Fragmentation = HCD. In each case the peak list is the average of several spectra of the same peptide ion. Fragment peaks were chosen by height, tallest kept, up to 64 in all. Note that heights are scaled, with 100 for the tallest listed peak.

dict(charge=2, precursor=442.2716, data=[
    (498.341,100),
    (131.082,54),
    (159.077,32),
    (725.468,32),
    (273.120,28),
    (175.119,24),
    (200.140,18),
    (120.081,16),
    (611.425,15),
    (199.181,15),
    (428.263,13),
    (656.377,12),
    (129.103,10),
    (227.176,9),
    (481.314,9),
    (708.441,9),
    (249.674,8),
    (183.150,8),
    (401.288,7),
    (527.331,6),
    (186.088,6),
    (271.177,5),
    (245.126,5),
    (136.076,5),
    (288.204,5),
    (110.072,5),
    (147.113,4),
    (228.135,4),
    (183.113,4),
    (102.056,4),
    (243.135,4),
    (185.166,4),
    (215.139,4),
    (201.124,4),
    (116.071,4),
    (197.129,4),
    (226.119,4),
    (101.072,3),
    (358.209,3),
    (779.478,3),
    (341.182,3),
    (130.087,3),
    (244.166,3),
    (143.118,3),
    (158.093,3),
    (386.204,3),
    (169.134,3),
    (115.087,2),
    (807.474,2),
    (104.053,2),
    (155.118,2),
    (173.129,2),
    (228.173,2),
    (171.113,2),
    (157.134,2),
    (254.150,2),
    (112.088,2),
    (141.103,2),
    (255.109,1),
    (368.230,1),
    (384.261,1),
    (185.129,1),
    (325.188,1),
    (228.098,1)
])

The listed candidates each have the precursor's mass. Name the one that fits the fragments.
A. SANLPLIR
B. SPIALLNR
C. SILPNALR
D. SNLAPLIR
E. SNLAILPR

Selected: A, SANLPLIR. b and y ions that find a matching peak: 10 for A, 1 for B, 3 for C, 6 for D and 4 for E.

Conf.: 0.99
Labelled peaks:
498.341,y4
131.082,a2
159.077,b2
725.468,y6
273.120,b3
175.119,y1
200.140,int(NL-CO)
611.425,y5
199.181,int(LI-CO)
227.176,int(LI)
481.314,y4-NH3
708.441,y6-NH3
249.674,y4(2+)
401.288,y3
186.088,int(AN)
271.177,y2-NH3
245.126,a3
288.204,y2
228.135,int(NL)
358.209,a4
779.478,y7-NH3
158.093,y1-NH3
386.204,b4
112.088,immonium R-NH3
255.109,b3-H2O
384.261,y3-NH3
325.188,int(NLP)